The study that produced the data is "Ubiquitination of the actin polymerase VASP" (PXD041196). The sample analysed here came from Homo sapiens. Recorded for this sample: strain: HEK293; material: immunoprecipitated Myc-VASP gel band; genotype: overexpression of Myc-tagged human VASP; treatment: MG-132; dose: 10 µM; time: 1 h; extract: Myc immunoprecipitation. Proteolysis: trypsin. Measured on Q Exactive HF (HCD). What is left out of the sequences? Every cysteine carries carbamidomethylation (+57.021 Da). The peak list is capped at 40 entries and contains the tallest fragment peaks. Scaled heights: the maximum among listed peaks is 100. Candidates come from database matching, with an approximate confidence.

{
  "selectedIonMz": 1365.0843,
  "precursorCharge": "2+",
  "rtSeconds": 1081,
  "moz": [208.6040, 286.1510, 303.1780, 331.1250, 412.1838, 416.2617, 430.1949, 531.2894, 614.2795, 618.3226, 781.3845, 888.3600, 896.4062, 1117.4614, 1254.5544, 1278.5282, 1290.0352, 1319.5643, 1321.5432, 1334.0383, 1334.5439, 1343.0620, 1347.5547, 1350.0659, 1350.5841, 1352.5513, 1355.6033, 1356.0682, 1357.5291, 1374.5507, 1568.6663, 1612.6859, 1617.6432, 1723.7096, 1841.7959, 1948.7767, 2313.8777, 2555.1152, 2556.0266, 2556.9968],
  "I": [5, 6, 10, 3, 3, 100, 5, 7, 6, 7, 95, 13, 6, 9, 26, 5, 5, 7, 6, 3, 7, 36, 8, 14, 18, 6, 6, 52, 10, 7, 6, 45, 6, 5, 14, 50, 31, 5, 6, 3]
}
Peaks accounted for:
mz,ion
303.1780,y2 +QR
416.2617,y3 +L
531.2894,y4 +D
618.3226,y5 +S
781.3845,y6 +Y
896.4062,y7 +D
1254.5544,y11
1355.6033,y12 +T
1612.6859,y14 +PC
1841.7959,y16 +TQ
2555.1152,y23
1321.5432,y24^2+ +S
888.3600,b9
1117.4614,b11 +TQ
1374.5507,b13 +PC
1948.7767,b19
2313.8777,b22 +YSD
286.1510,y2-17
1723.7096,y15-17
331.1250,b4-18
430.1949,b5-18
1357.5291,b13-17
1356.0682,prec-18^2+
Peptide matches:
* SSSSVTTSETQPCTPSSSDYSDLQR and a sodium ion in place of a proton (+21.982 Da), position not fixed by the fragments, 90%
Protein match: Vasodilator-stimulated phosphoprotein (VASP, P50552)